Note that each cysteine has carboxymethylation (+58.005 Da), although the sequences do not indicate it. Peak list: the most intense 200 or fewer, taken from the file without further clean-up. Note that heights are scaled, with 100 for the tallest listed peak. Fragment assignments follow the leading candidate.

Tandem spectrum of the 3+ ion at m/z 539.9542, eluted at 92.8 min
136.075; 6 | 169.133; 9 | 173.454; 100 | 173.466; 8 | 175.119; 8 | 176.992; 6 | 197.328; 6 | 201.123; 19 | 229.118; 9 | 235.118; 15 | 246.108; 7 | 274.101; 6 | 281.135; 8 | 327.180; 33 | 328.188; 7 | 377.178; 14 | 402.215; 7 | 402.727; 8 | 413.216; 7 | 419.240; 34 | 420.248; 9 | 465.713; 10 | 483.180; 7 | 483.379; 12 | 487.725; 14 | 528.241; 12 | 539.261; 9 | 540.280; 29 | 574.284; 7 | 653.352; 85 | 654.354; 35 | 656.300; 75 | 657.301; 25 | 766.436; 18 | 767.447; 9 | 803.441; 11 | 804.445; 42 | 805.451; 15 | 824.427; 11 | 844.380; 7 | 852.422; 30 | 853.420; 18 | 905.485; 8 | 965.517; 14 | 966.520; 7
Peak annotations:
* 175.12 = y1
* 201.12 = int(LD-CO)
* 229.12 = int(LD)
* 235.12 = int(PH)
* 327.18 = y5++
* 377.18 = b6++
* 402.22 = y3-NH3
* 413.22 = b3
* 419.24 = y3
* 528.24 = b4
* 653.35 = y5
* 654.35 = y5 isotope
* 656.30 = b5
* 657.30 = b5 isotope
* 766.44 = y6
* 824.43 = a7
* 852.42 = b7
* 853.42 = b7 isotope
Best hit: [+27.9949]-DRLDQPVIPHPFR (60%); anything else (40%)
Measured neutral mass: 1616.841 Da

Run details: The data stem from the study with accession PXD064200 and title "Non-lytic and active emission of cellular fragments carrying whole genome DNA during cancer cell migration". Sampled organism(s): Mus musculus. Enzyme: trypsin. The measurements were made on Orbitrap Fusion.